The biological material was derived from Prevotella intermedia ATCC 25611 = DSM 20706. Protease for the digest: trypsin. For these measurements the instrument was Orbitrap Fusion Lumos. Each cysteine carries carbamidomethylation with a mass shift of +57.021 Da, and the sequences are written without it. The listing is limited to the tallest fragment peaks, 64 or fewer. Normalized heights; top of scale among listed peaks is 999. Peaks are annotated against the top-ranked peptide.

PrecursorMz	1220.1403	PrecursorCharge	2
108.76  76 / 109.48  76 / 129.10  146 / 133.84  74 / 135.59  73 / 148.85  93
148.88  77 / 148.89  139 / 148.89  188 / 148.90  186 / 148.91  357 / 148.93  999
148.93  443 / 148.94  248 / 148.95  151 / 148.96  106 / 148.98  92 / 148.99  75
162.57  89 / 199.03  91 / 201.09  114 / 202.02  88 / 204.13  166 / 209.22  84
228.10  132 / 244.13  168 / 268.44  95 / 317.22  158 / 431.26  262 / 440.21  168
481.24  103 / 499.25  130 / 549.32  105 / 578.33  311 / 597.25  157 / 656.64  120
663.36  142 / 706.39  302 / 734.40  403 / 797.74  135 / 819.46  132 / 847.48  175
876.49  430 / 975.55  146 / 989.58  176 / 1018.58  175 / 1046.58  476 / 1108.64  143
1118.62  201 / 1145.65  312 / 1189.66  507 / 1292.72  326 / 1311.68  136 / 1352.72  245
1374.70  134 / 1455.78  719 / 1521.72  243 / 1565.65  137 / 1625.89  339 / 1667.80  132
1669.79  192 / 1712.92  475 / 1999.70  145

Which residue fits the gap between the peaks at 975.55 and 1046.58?
That is a gap of 71.03, so it matches alanine (A) (residue mass 71.04).

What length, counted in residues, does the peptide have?
Its length is 23 residues.

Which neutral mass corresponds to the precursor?
Multiplying (m/z − 1.00728) by 2 gives a neutral mass of 2438.266 Da.

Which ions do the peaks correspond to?
549.32 (y_5), 663.36 (y_6 +N), 734.40 (y_7 +A), 847.48 (y_8 +I), 975.55 (y_9 +Q), 1046.58 (y_10 +A), 1145.65 (y_11 +V), 1292.72 (y_12 +F), 1455.78 (y_13 +Y), 1625.89 (y_15 +GI), 1712.92 (y_16 +S), 129.10 (y_1-H2O), 597.25 (b_6-NH3), 481.24 (GIYF internal)

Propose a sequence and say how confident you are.
  LAEENGLSGIYFVAQIANTSTIK (confident, 99%)

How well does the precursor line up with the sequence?
The computed m/z is 1220.1419; the error is therefore -1.3 ppm.

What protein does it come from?
Lipopolysaccharide biosynthesis protein (CLI71_10430, A0A2A6EDL3), residues 189 to 211; number of other genes with the same peptide: 2.

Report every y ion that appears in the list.
y5, y6, y7, y8, y9, y10, y11, y12, y13, y15 and y16.